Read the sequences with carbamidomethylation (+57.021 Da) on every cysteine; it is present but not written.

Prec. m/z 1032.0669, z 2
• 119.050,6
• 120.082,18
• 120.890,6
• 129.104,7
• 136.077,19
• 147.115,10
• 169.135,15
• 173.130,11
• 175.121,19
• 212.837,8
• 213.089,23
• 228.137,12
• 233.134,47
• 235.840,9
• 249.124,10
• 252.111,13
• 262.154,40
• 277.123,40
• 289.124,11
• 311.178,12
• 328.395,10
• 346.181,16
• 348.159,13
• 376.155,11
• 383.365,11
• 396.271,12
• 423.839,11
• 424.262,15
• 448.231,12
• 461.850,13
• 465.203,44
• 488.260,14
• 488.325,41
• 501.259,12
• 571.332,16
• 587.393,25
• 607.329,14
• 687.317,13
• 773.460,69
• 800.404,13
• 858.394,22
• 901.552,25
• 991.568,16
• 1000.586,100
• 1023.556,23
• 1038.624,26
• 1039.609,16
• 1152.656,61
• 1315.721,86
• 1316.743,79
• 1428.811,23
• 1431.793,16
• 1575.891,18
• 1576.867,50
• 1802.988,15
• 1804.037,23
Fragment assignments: 175.121 is y1; 262.154 is y2; 488.325 is y4; 587.393 is y5; 773.460 is y7; 901.552 is y8; 1038.624 is y9; 1152.656 is y10; 1315.721 is y11; 1428.811 is y12; 1575.891 is y13; 1802.988 is y16; 488.260 is b5; 424.262 is b5-CH4SO; 571.332 is b6-CH4SO; 233.134 is a2; 1023.556 is p-NH3²⁺; 228.137 is internal-IGG; 252.111 is internal-NH; 120.082 is imm(F); 136.077 is imm(Y)
Putative IDs:
1. M[Oxidation]IGGLFIYNHKGEVLISR, near certain
Chemical formula: C94H151N25O25S | Monoisotopic mass: 2062.1034 Da | Explained intensity: 47% | Residues whose order the peaks leave open: M1-I2, G3-L5, G12-E13

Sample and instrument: Sample from Homo sapiens. Cleavage enzyme: trypsin. Fragmentation was done with HCD.